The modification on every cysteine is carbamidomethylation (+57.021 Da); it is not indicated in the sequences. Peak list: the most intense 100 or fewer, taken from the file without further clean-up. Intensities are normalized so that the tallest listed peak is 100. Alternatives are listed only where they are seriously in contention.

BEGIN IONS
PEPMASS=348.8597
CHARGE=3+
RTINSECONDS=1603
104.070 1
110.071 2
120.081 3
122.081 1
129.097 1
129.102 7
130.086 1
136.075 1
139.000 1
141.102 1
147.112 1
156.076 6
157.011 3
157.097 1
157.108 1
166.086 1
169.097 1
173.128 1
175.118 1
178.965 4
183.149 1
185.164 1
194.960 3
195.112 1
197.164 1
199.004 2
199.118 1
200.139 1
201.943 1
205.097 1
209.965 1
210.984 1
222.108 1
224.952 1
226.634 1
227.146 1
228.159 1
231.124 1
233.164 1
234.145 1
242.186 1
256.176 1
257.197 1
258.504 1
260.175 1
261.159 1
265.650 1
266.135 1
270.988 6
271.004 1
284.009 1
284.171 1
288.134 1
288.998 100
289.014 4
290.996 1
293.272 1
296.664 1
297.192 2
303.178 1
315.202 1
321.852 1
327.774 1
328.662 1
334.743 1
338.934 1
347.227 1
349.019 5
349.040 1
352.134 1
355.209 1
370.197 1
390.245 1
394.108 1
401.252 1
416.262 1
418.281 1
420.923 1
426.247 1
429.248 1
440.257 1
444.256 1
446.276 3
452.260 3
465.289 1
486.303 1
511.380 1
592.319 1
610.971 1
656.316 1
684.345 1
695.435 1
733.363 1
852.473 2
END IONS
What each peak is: {"156.076": "y1", "120.081": "F immonium", "452.260": "y4", "446.276": "b4", "110.071": "H immonium", "852.473": "y8-CH4SO", "592.319": "y6-CH4SO", "429.248": "b4-NH3", "226.634": "y4++", "284.171": "y2", "656.316": "y6", "355.209": "y3", "418.281": "a4", "242.186": "b2", "328.662": "y6++", "296.664": "y6-CH4SO++"}
Likeliest peptide: KLFGM[Oxidation]PAKH
Match confidence: good, 90%
Mods: oxidation on M5; Molecular formula: C48H77N13O11S; Precursor mass error: -1.3 ppm; Explained intensity: 13%; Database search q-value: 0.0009; Observed mass: 1043.557 Da; Residues the ladder does not order: K1-L2

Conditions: Source species: Homo sapiens. Enzyme: none (no digestion step). What were the spectra measured on? Orbitrap Fusion Lumos.